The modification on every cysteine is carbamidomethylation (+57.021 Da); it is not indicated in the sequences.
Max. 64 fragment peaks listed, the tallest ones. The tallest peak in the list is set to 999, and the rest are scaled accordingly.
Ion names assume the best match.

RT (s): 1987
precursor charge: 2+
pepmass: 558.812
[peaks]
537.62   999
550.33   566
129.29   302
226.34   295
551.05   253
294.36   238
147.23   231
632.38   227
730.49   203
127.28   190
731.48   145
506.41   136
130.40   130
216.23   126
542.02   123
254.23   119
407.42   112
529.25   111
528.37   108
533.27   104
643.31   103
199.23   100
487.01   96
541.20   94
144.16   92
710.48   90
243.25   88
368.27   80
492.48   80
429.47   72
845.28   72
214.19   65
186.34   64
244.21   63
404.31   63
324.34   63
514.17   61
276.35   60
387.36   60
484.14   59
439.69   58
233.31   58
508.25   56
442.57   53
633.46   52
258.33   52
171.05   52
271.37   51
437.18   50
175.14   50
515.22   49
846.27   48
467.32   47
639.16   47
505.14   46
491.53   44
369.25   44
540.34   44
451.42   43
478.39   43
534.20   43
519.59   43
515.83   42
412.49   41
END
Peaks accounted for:
129.29  y1-H2O
147.23  y1
199.23  b2-NH3
216.23  b2
276.35  y2-H2O
294.36  y2
387.36  b3
407.42  y3
451.42  y7++
506.41  y4
710.48  b6
730.49  y6
Assignment: TNK(+43.01)SHVIFK (0.90)
PTMs: carbamylation on K3
Molecular formula: C50H81N15O14
Explained intensity: 23%
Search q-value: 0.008
Protein's organism: Mus musculus
Observed mass: 1115.609 Da
Stretches of unproven order: T1-N2, S4-H5

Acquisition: Species listed for the study: Homo sapiens and Mus musculus. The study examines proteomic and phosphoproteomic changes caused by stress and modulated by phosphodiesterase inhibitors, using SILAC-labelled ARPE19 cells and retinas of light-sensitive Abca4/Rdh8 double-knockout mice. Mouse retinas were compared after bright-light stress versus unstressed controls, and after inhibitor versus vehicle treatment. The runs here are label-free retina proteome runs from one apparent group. The sample: genotype: Abca4-/-Rdh8-/- double knockout; material: retina. The proteins underwent trypsin digestion. Instrument: Orbitrap Fusion Lumos (fragmentation by HCD). The fragment scans are low resolution (about ±0.5 m/z).